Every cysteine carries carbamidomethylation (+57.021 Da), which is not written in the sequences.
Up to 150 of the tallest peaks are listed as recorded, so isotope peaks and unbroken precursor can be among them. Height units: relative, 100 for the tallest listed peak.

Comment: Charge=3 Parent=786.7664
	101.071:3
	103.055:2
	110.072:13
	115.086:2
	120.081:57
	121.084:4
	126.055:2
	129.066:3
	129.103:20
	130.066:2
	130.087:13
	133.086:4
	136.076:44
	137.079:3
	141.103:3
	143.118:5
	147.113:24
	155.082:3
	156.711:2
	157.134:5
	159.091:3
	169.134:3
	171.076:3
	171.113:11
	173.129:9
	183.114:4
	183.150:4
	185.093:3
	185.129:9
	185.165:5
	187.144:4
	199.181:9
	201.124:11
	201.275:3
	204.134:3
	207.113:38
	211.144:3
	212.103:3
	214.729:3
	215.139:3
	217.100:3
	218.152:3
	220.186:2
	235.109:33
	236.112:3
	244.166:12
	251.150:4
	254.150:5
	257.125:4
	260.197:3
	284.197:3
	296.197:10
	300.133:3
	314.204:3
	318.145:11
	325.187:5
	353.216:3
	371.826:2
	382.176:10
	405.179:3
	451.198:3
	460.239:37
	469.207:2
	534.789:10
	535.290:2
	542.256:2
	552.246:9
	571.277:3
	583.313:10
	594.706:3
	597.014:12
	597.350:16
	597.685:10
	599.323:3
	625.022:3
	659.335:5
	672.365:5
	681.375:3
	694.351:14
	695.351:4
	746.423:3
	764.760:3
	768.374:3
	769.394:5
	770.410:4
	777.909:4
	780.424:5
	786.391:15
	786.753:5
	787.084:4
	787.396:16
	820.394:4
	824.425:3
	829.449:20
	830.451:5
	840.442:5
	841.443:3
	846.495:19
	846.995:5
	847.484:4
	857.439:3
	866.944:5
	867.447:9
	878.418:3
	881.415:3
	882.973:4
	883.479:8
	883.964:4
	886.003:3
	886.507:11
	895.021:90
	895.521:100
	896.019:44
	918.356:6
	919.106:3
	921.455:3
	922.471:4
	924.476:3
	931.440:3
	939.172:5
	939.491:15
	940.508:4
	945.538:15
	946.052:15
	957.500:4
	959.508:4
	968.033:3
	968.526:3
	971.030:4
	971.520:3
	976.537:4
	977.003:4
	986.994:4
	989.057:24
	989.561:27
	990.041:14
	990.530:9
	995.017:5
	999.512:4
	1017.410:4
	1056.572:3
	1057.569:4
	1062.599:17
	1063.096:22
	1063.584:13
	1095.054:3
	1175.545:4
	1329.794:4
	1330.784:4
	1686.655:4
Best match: AYFSTPPAQRLALLGLAQPSEK (very likely)
Modified residues: none
Elemental formula: C108H172N28O31
Calculated monoisotopic mass: 2357.2743 Da
Error: +1.3 ppm
From protein: Cyanocobalamin reductase / alkylcobalamin dealkylase (MMACHC, Q9Y4U1)
Residues: 221-242
Protein's organism: Homo sapiens
Stretches of unproven order: A1-Y2, P7-L14, G15-L16, P19-E21
Marked peaks: immonium Q = 101.071; immonium F = 120.081; immonium F iso1 = 121.084; y1-H2O = 129.103; y2-NH3²⁺ = 130.066; y1-NH3 = 130.087; immonium Y = 136.076; immonium Y iso1 = 137.079; internal LG-CO = 143.118; y1 = 147.113; internal LA-CO = 157.134; internal LG = 171.113; internal PS = 185.093; internal LA = 185.129; a2 = 207.113; b2-H2O = 217.100; b2 = 235.109; b2 iso1 = 236.112; internal LLG = 284.197; b3 = 382.176; b4-H2O = 451.198; y4 = 460.239; b4 = 469.207; b5-H2O = 552.246; y5-NH3 = 571.277; y6 = 659.335; y8 = 829.449; y8 iso1 = 830.451; y16²⁺ = 846.495; y16²⁺ iso1 = 846.995; b17²⁺ = 886.003; y17-NH3²⁺ = 886.507; y17²⁺ = 895.021; y17²⁺ iso1 = 895.521; y17²⁺ iso2 = 896.019; y18²⁺ = 945.538; y19²⁺ = 989.057; y19²⁺ iso1 = 989.561; b19-NH3²⁺ = 990.041; y20²⁺ = 1062.599; y20²⁺ iso1 = 1063.096

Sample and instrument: Derived from Homo sapiens. Experimental condition: method: Q Exactive, LC-MS/MS. Proteins were subjected to digestion with trypsin. These are HCD spectra.